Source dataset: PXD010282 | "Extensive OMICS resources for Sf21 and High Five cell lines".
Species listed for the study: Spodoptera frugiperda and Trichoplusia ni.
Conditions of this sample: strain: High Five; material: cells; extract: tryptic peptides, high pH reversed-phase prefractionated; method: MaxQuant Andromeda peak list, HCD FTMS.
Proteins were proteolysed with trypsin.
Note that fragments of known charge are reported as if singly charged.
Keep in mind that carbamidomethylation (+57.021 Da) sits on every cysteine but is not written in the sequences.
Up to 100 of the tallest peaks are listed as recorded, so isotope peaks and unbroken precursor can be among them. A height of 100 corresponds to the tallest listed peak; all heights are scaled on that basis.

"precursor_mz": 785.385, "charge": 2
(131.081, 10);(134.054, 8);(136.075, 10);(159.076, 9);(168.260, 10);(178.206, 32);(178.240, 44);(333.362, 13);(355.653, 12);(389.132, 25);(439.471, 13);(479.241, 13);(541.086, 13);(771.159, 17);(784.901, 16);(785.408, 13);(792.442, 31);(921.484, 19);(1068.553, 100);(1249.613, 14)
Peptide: SADDIFESLLSGSTK
Match probability: 90%
Mods: none
Molecular formula: C67H108N16O27
Calculated monoisotopic mass: 1568.7570 Da
Explained intensity: 49%
Backbone bonds with an ion: 6 of 14
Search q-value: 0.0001
Taxon: Trichoplusia ni
Neutral mass: 1568.755 Da
Labelled peaks: 479.241 = y5, 792.442 = y8 +SLL, 921.484 = y9 +E, 1068.553 = y10 +F, 159.076 = b2 +SA, 389.132 = b4 +DD, 131.081 = a2